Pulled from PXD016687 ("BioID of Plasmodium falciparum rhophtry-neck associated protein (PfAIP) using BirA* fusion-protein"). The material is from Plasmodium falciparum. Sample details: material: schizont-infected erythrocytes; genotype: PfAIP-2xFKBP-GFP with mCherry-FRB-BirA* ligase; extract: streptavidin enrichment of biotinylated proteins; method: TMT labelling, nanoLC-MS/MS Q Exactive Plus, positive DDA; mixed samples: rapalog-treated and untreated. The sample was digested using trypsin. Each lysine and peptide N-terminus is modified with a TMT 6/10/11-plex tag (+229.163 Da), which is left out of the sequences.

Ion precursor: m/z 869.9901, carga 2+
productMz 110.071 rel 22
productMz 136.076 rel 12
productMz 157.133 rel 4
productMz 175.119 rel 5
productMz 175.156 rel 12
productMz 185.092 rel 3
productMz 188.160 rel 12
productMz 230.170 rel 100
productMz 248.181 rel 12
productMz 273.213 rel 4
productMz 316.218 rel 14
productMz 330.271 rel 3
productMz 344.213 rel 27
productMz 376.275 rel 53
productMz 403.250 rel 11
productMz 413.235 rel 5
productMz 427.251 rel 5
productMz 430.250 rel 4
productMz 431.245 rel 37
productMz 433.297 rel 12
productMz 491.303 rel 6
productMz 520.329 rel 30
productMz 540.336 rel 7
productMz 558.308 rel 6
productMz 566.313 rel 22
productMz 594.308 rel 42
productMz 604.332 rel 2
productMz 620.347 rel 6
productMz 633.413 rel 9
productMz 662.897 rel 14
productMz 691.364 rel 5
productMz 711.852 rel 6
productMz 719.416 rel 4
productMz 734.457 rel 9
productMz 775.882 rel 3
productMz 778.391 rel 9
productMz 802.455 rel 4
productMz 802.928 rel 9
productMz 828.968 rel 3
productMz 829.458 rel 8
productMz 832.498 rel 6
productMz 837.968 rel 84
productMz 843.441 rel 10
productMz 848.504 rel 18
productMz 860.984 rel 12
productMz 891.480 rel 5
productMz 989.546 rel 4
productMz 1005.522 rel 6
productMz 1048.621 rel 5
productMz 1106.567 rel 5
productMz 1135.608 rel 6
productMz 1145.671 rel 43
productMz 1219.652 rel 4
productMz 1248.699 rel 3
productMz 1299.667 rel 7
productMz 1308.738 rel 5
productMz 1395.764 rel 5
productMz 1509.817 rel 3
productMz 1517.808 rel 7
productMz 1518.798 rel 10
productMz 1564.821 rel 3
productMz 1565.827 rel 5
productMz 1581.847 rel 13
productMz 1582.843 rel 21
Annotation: y(1) (376.275), y(2) (433.297), y(3) (520.329), y(4) (633.413), y(5) (734.457), y(6) (848.504), y(8) (1048.621), y(9) (1145.671), y(10) (1308.738), y(11) (1395.764), b(1) (344.213), b(2) (431.245), b(3) (594.308), b(4) (691.364), b(5) (778.391), b(6) (891.480), b(7) (1005.522), b(8) (1106.567), b(9) (1219.652), b(2)-H2O (413.235), a(1) (316.218), a(2) (403.250), a(3) (566.313), prec-H2O++ (860.984), internal PS (185.092), immonium Y (136.076), cleaved tag (230.170)
Rank 1: NSYPSINTISGK
Assignment confidence: confident, 99%
Not ruled out: n/a
Modified residues: only the fixed ones
Molecular formula: C71[13C]8H129N17[15N]2O24
Error: -0.6 ppm
Bonds covered: 11 of 11
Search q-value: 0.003
Protein: Deoxyribodipyrimidine photo-lyase (PF3D7_0513600, Q8I0W8)
Position in protein: 889-900
Observed mass: 1737.966 Da
Peptide ends: one end was not made by the enzyme
Stretches of unproven order: none